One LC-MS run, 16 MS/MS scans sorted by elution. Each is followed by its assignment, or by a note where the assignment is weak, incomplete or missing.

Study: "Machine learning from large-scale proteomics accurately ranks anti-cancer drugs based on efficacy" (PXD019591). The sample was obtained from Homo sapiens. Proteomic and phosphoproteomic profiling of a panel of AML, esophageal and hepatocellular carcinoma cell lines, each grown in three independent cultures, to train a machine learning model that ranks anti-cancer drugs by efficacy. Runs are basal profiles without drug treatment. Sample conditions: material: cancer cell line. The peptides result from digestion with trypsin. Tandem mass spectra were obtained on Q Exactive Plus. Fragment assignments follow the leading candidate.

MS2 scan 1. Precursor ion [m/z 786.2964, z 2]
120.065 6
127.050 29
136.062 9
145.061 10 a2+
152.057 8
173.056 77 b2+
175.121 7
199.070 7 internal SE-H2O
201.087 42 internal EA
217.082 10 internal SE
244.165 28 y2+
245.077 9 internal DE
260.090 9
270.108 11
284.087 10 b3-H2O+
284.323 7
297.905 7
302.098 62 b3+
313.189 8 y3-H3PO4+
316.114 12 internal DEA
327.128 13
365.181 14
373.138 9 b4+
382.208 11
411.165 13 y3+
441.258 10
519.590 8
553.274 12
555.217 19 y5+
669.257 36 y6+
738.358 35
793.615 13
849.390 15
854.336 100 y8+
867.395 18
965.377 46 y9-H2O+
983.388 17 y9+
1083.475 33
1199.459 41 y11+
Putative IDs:
#1 GDEASEEGQNGSS[Phospho]PK, probability 98%
Cleavages seen: 9 of 14

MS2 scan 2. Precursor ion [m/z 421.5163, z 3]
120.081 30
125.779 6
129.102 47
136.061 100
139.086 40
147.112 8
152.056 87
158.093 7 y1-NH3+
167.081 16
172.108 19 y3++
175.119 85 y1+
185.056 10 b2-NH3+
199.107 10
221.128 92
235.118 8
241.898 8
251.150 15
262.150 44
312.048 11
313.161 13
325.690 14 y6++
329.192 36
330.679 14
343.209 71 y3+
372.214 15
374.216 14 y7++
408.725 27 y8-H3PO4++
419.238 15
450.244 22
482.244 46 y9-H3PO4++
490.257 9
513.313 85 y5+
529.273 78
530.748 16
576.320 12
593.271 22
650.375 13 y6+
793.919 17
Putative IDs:
#1 SNM[Oxidation]S[Phospho]PHGLPAR, probability 99%
Cleavages seen: 5 of 10

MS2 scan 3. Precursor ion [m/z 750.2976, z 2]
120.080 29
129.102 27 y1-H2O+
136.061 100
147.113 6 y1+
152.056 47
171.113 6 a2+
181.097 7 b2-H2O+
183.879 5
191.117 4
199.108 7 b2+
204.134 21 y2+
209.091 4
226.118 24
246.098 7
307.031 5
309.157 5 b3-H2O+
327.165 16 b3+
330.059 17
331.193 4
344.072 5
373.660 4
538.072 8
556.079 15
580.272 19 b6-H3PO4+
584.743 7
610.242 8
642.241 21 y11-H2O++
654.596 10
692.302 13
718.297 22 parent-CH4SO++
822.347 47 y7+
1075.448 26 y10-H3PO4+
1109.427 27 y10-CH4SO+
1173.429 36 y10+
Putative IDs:
#1 TPQPSS[Phospho]PM[Oxidation]DQMGK, probability 65%
#2 TPQPS[Phospho]SPM[Oxidation]DQMGK, probability 15%
#3 TPQPS[Phospho]SPMDQM[Oxidation]GK, probability 10%
The site of the modification is ambiguous.

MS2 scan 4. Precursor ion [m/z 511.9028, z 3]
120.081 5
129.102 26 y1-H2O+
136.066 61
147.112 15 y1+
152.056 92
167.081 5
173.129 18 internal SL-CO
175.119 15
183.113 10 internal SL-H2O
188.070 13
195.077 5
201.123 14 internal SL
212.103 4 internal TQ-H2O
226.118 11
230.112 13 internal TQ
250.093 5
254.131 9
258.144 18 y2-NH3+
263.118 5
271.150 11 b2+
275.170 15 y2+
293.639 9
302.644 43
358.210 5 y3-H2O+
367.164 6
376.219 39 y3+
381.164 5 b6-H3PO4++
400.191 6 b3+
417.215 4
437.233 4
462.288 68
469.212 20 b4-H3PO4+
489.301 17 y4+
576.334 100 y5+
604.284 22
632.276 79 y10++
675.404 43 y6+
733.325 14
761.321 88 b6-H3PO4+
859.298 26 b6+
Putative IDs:
#1 NRES[Phospho]YEVSLTQK, probability 99%
Cleavages seen: 8 of 11

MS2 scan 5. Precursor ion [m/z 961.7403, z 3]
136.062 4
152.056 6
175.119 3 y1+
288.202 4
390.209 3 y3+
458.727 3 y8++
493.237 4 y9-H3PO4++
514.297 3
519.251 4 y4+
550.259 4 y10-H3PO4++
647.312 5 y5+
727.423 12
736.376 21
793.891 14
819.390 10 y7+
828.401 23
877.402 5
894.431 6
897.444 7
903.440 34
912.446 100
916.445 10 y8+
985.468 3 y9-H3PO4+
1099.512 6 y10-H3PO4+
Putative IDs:
#1 AETEEAAHSVSQEMSVNS[Phospho]PTAQESQR, probability 90%
Cleavages seen: 6 of 25

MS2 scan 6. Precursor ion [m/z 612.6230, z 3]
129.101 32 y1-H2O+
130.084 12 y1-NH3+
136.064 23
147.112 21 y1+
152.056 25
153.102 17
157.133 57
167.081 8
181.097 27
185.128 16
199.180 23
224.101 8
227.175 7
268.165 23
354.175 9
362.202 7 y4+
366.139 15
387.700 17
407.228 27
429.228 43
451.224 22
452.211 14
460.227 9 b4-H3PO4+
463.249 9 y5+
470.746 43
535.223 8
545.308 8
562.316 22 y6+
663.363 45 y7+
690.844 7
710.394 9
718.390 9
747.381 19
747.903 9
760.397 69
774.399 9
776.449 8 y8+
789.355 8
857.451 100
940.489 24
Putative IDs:
#1 RSS[Phospho]FSEGQTLTVTSGAK, probability 30%
#2 RS[Phospho]SFSEGQTLTVTSGAK, probability 30%
#3 RSSFS[Phospho]EGQTLTVTSGAK, probability 20%
#4 RSSFSEGQT[Phospho]LTVTSGAK, probability 5%
The site of the modification is ambiguous.

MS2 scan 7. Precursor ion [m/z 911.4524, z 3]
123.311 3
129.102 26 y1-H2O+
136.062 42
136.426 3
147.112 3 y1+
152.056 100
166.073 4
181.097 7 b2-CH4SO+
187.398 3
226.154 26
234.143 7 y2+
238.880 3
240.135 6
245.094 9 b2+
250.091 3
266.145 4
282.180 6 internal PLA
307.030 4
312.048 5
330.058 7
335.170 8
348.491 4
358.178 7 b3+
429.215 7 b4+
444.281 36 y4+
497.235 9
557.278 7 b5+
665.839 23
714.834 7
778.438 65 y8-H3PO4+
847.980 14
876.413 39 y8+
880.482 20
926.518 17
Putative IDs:
#1 M[Oxidation]PLAQKPALAPKPTSQT[Phospho]PPAS[Phospho]PLSK, probability 40%
#2 M[Oxidation]PLAQKPALAPKPTS[Phospho]QTPPAS[Phospho]PLSK, probability 35%
#3 M[Oxidation]PLAQKPALAPKPT[Phospho]SQTPPAS[Phospho]PLSK, probability 10%
The site of the modification is ambiguous.

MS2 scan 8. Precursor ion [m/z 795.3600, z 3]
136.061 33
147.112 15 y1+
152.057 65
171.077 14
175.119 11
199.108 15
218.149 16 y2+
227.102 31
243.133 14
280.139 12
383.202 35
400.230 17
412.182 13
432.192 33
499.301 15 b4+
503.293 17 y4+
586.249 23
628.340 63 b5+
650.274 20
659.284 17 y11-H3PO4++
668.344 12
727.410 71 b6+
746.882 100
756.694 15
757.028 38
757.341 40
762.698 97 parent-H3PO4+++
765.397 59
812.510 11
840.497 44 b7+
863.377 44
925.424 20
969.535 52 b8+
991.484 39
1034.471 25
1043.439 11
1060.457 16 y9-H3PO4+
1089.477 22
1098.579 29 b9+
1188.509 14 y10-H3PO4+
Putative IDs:
#1 RTIQEVLEEQS[Phospho]EDEDREAK, probability 99%
Cleavages seen: 9 of 18

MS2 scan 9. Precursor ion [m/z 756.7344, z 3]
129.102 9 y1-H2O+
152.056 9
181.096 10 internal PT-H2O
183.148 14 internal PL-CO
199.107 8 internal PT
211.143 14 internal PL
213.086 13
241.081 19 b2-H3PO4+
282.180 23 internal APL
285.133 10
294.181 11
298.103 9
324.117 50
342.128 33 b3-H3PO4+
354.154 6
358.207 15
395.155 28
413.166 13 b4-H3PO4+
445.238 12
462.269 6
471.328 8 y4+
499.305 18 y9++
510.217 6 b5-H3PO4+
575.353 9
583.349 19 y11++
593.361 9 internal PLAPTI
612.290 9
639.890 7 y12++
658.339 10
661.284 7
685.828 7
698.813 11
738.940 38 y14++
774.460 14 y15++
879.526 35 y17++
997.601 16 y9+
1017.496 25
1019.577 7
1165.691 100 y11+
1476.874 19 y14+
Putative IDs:
#1 [Acetyl]-S[Phospho]ETAPLAPTIPAPAEKTPVKK, probability 70%
#2 [Acetyl]-SET[Phospho]APLAPTIPAPAEKTPVKK, probability 25%
The site of the modification is ambiguous.

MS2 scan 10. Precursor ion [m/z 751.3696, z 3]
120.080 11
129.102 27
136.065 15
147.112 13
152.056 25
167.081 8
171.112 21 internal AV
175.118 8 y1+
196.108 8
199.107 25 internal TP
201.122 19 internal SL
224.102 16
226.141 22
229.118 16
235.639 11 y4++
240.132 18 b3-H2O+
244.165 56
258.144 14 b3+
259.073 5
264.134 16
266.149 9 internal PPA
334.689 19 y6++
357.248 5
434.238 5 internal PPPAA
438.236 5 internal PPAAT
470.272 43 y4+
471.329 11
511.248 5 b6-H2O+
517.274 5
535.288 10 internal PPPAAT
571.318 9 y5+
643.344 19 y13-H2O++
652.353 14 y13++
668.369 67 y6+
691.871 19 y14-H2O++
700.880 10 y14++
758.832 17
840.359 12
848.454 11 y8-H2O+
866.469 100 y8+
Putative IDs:
#1 GSLAEAVGS[Phospho]PPPAATPTPTPPTR, probability 45%
#2 GSLAEAVGSPPPAAT[Phospho]PTPTPPTR, probability 40%
The site of the modification is ambiguous.

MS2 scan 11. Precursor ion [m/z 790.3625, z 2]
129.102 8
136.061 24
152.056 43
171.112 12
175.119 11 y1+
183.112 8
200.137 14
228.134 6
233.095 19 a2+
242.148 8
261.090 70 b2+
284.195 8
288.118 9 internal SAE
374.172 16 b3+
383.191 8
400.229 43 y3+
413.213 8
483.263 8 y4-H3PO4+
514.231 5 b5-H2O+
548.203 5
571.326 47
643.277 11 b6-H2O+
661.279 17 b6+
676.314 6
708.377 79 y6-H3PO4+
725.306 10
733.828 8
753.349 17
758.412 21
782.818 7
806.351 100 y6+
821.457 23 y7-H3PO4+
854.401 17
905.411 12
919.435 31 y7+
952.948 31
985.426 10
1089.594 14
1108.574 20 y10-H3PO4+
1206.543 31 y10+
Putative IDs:
#1 MEISAELPQT[Phospho]PQR, probability 99%
Cleavages seen: 6 of 12

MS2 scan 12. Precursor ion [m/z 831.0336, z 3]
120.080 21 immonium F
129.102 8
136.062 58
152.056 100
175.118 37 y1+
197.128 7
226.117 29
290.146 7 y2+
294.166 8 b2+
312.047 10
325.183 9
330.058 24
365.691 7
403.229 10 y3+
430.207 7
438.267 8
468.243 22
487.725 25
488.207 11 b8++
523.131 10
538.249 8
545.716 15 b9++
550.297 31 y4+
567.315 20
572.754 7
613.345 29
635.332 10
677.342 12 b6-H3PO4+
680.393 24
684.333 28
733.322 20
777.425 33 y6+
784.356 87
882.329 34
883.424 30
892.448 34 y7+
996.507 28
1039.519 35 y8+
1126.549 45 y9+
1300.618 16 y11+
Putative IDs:
#1 HRVS[Phospho]SQAEDTSSSFDNLFIDR, probability 50%
#2 HRVSS[Phospho]QAEDTSSSFDNLFIDR, probability 45%
The site of the modification is ambiguous.

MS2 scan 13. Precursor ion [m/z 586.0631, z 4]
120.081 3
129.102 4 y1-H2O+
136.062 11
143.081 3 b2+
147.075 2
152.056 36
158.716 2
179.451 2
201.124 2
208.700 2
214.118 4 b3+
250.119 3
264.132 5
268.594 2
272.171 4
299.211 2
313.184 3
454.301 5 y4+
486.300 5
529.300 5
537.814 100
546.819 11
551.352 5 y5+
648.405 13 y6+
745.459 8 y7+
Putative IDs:
#1 AAALQALQAQAPTS[Phospho]PPPPPPPLK, probability 80%
#2 AAALQALQAQAPT[Phospho]SPPPPPPPLK, probability 10%
The site of the modification is ambiguous.

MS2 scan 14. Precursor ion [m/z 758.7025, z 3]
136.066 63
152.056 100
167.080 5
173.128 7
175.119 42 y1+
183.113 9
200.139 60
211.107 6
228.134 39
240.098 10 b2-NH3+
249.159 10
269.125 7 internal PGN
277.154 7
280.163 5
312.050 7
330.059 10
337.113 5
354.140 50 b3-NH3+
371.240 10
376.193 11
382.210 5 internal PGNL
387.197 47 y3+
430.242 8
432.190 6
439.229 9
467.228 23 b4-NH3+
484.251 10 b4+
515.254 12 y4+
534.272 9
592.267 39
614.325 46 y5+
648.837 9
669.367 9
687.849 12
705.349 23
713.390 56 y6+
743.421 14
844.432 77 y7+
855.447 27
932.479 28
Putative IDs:
#1 QQNLPTVTS[Phospho]PGNLMVVQPDR, probability 70%
#2 QQNLPT[Phospho]VTSPGNLMVVQPDR, probability 10%
#3 QQNLPTVT[Phospho]SPGNLMVVQPDR, probability 10%
The site of the modification is ambiguous.

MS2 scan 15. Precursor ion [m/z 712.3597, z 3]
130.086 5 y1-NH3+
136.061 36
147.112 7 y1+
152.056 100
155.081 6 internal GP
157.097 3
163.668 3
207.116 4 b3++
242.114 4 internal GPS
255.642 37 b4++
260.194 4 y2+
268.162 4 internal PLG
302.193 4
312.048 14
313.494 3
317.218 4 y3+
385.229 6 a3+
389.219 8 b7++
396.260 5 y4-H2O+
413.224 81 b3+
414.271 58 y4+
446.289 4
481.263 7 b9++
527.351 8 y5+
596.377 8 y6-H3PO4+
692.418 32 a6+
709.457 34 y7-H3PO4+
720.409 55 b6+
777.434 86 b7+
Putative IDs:
#1 RQQPPLGPSS[Phospho]SLLS[Phospho]LPGLK, probability 45%
#2 RQQPPLGPSSS[Phospho]LLS[Phospho]LPGLK, probability 35%
#3 RQQPPLGPS[Phospho]SSLLS[Phospho]LPGLK, probability 15%
The site of the modification is ambiguous.

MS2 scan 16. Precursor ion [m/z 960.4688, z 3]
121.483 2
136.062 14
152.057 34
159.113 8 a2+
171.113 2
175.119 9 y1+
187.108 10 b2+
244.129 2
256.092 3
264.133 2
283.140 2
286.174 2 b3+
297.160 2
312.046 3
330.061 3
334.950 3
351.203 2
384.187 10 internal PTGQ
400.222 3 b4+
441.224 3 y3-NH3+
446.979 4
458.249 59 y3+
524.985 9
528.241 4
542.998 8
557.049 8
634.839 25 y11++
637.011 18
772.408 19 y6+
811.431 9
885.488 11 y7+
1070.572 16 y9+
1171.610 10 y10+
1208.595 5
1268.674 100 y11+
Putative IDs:
#1 SVVNS[Phospho]ITGSSNVGDTLPTGQLSNIPWR, probability 30%
#2 SVVNSITGSS[Phospho]NVGDTLPTGQLSNIPWR, probability 15%
#3 SVVNSITGS[Phospho]SNVGDTLPTGQLSNIPWR, probability 15%
#4 SVVNSIT[Phospho]GSSNVGDTLPTGQLSNIPWR, probability 15%
The site of the modification is ambiguous.